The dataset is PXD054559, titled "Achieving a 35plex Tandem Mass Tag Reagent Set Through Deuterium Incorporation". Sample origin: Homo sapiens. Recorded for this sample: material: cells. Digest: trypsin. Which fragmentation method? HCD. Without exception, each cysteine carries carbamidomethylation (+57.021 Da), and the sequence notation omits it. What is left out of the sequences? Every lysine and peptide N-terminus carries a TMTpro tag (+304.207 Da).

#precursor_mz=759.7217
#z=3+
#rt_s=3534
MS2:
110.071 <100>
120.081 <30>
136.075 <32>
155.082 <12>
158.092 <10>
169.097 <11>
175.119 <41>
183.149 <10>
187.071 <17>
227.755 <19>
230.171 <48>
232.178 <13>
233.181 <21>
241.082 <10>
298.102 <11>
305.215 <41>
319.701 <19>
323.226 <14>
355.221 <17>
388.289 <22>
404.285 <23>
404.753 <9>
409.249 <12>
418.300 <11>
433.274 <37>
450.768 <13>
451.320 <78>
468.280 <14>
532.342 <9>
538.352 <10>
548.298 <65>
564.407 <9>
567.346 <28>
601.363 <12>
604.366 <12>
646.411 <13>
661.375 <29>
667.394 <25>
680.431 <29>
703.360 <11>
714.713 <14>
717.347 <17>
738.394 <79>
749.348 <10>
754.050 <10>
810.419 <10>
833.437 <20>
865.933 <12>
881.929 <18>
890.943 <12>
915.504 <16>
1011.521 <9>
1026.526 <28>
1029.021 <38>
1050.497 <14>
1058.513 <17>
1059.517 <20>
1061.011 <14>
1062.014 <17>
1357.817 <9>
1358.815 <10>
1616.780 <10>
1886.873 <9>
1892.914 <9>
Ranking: no peptide assigned
Observed mass: 2276.143 Da